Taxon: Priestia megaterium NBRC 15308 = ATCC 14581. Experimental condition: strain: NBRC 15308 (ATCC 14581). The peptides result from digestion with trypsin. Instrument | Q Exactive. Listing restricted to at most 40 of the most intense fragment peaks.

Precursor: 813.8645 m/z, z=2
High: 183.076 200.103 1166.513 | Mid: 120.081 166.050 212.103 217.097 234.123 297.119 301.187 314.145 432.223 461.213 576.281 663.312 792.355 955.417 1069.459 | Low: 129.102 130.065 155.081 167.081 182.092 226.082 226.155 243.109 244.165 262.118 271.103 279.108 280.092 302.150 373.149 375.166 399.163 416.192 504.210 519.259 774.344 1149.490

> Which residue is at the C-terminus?
K, that is, lysine.

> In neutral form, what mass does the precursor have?
The expression (m/z − 1.00728) × 2 evaluates to 1625.714 Da.

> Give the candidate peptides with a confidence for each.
{"AQNFPNYESGSMGPK": 0.99}

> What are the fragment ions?
200.10 → b2
1166.51 → y11
183.08 → b2-NH3
314.15 → b3
663.31 → y7
234.12 → internal NF-CO
297.12 → b3-NH3
301.19 → y3
432.22 → y4
120.08 → immonium F
792.36 → y8
955.42 → y9
576.28 → y6
212.10 → internal PN
1069.46 → y10
461.21 → b4
244.17 → y2
519.26 → y5
262.12 → internal NF
774.34 → y8-H2O
226.16 → y2-H2O
375.17 → internal PNY
243.11 → internal QN
155.08 → internal GP
129.10 → y1-H2O
1149.49 → y11-NH3
504.21 → internal PNYE
182.09 → b2-H2O

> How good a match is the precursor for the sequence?
The error is 0.0 ppm relative to the theoretical m/z of 813.8645.

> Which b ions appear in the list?
b2, b3 and b4.

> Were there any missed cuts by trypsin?
No, none.

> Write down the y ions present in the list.
y2, y3, y4, y5, y6, y7, y8, y9, y10 and y11.